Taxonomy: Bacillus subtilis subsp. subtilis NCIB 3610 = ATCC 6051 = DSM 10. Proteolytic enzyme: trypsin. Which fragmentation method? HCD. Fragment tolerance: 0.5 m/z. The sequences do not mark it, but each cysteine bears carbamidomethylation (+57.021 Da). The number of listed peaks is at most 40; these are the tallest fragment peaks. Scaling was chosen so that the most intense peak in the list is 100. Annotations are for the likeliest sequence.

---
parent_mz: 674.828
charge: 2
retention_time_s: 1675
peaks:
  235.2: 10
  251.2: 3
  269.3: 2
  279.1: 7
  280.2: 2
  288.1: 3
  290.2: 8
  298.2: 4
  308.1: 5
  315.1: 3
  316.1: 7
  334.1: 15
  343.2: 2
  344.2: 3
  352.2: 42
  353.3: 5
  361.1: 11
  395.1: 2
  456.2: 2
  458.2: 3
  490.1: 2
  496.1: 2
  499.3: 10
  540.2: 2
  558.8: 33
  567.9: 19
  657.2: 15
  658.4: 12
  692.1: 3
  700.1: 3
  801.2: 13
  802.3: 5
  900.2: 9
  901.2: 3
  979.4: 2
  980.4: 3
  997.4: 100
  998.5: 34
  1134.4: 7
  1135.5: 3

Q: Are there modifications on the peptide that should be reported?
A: No reportable modification.

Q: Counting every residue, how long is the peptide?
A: Number of residues: 11.

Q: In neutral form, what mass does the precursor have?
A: 1347.641 Da, i.e. (m/z − 1.00728) × 2.

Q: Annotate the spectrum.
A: 540.2 = y4+, 700.1 = y5+, 801.2 = y6+, 900.2 = y7+, 997.4 = y8+, 499.3 = y8++, 1134.4 = y9+, 567.9 = y9++, 352.2 = b3+, 288.1 = y2-H2O+, 979.4 = y8-H2O+, 980.4 = y8-NH3+, 490.1 = y8-H2O++, 558.8 = y9-H2O++, 334.1 = b3-H2O+, 353.3 = b3+ 13C, 802.3 = y6+ 13C, 901.2 = y7+ 13C, 998.5 = y8+ 13C, 1135.5 = y9+ 13C

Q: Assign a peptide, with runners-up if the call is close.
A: TIHPVTCYAMR (confidence 99%)

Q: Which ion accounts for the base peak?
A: The peak at m/z 997.4 is the ion y8+, which here means the last 8 residues (PVTCYAMR), charge 1+.